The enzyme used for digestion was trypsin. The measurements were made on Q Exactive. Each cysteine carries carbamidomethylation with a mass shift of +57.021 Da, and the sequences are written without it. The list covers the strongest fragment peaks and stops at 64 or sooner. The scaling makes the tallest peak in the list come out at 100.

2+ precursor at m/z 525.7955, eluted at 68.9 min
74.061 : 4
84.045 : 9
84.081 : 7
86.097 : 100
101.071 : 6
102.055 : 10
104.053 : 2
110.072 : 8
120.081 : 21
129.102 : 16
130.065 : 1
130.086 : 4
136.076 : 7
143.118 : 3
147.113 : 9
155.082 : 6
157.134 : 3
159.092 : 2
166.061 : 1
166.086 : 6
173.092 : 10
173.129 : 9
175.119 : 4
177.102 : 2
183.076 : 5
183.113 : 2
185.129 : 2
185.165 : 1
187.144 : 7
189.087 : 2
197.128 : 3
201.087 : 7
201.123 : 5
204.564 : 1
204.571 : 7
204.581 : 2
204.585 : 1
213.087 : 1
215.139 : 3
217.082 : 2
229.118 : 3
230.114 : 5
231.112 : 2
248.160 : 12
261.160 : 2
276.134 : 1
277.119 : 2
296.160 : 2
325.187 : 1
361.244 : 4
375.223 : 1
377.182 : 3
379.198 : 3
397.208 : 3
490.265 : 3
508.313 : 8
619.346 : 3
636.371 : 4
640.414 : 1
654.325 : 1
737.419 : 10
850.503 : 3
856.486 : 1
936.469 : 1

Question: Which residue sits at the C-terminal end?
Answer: That is lysine (K).

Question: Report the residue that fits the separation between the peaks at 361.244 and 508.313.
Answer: Delta = 147.069; match: phenylalanine (F) (residue mass 147.068).

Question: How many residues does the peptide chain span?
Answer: Residues: 9.

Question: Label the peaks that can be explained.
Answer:
  74.06 Imm-T
  84.05 Imm-E-H2O
  84.08 Imm-K-NH3
  86.10 Imm-L/I
  101.07 Imm-Q
  102.06 a1
  120.08 Imm-F
  129.10 y1-H2O
  130.09 y1-NH3
  147.11 y1
  157.13 int. AL-CO
  173.09 a2
  183.08 b2-H2O
  185.13 int. AL
  187.14 int. LT-CO
  197.13 int. LT-H2O
  201.09 b2
  215.14 int. LT
  230.11 int. TQ
  248.16 y2
  261.16 int. FL
  276.13 int. QF
  296.16 b3-H2O
  361.24 y3
  377.18 int. TQF
  397.21 b4-H2O
  490.27 int. LTQF
  508.31 y4
  619.35 y5-NH3
  636.37 y5
  737.42 y6
  850.50 y7

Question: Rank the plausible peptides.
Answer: EALTQFLTK 99%

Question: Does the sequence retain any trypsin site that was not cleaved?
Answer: Zero.

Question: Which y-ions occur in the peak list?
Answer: y1, y2, y3, y4, y5, y6 and y7.

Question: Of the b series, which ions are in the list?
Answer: b2.

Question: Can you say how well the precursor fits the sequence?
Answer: Since the calculated m/z is 525.7951, the error works out to +0.7 ppm.